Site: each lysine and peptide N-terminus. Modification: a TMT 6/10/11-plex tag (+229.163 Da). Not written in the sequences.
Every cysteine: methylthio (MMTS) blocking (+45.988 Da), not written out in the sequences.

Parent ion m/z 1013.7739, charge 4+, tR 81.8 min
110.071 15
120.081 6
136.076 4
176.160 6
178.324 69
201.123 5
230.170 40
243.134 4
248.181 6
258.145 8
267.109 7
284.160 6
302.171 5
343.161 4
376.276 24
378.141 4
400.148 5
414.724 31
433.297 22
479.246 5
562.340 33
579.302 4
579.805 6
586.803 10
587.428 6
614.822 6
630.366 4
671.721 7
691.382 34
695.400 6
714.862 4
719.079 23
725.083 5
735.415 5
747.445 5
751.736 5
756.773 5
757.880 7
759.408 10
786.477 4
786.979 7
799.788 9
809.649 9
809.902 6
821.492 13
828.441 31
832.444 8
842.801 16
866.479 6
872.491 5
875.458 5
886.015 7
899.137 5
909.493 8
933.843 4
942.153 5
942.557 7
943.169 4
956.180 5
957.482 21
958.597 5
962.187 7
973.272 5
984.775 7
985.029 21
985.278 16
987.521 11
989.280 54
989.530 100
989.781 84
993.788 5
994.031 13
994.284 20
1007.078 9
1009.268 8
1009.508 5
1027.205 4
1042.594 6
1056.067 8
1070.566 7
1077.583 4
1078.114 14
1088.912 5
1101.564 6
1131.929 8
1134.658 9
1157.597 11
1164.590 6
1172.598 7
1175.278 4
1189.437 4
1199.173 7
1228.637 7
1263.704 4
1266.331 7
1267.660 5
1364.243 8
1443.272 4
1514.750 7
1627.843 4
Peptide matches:
1. KQIDQEKS[Phospho]ELQASLEEAEASLEHEEGK [60%]
2. KQIDQEKSELQAS[Phospho]LEEAEASLEHEEGK [40%]
These differ only in where the modification sits.
Species: Mus musculus
Fragment assignments for the first candidate: 376.276 [y1], 433.297 [y2], 562.340 [y3], 691.382 [y4], 828.441 [y5], 414.724 [y5²⁺], 957.482 [y6], 479.246 [y6²⁺], 1070.566 [y7], 1157.597 [y8], 579.302 [y8²⁺], 1228.637 [y9], 614.822 [y9²⁺], 714.862 [y11²⁺], 587.428 [b1], 751.736 [b13³⁺], 832.444 [b15³⁺], 875.458 [b16³⁺], 899.137 [b17³⁺], 942.153 [b18³⁺], 1078.114 [b13-H3PO4²⁺], 1134.658 [b14-H3PO4²⁺], 1199.173 [b15-H3PO4²⁺], 1263.704 [b16-H3PO4²⁺], 989.280 [p-H3PO4⁴⁺], 1009.268 [p-H2O⁴⁺], 110.071 [H immonium], 230.170 [intact tag], 579.805 [y8²⁺ M+1], 989.530 [p-H3PO4⁴⁺ M+1], 989.781 [p-H3PO4⁴⁺ M+2]

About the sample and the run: This sample is of Mus musculus origin. The sample: strain: C57BL/6J; material: quadriceps muscle; extract: TiO2 phosphopeptide enrichment (acetyl-lysine flow-through); sex: male; mixed groups: young, aged, aged + Corylin, pooled reference. Peptides were produced with trypsin as the protease. Spectra from Orbitrap Fusion Lumos.